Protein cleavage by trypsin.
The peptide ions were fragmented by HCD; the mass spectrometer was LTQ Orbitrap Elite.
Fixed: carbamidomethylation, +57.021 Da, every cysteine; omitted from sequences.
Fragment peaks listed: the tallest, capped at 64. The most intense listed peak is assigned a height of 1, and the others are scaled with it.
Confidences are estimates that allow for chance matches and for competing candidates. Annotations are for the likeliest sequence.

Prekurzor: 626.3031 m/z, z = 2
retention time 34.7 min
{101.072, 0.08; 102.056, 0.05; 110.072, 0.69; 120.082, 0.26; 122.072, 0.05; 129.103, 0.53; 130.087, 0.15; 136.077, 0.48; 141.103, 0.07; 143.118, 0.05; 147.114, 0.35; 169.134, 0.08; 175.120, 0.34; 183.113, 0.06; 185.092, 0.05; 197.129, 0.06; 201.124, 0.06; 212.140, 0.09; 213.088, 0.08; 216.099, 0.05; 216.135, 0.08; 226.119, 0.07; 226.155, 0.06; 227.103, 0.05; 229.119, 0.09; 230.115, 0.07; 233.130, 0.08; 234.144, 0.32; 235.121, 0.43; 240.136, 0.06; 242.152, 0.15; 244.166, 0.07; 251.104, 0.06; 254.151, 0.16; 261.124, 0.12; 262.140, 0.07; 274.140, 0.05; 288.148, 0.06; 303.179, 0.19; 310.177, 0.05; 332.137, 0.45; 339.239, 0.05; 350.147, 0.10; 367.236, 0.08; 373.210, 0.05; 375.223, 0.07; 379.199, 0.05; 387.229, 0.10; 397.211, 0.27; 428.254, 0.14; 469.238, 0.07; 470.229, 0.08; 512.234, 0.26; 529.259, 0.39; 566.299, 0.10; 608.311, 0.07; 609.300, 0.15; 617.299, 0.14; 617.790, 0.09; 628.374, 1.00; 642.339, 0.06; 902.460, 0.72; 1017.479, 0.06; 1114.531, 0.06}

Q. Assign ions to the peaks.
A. 175.12 y1 +R | 529.26 y4 +PPC | 642.34 y5 +I | 902.46 y7 +PY | 1017.48 y8 +D | 1114.53 y9 +P | 235.12 b2 +HP | 350.15 b3 +D | 512.23 y4-NH3 | 332.14 b3-H2O | 617.30 precursor-H2O++ | 617.79 precursor-NH3++ | 185.09 PD-CO internal | 213.09 PD internal | 233.13 PY-CO internal | 261.12 PY internal | 110.07 imm H | 136.08 imm Y

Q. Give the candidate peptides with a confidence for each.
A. HPDPYIPPCR
Probability correct: 99%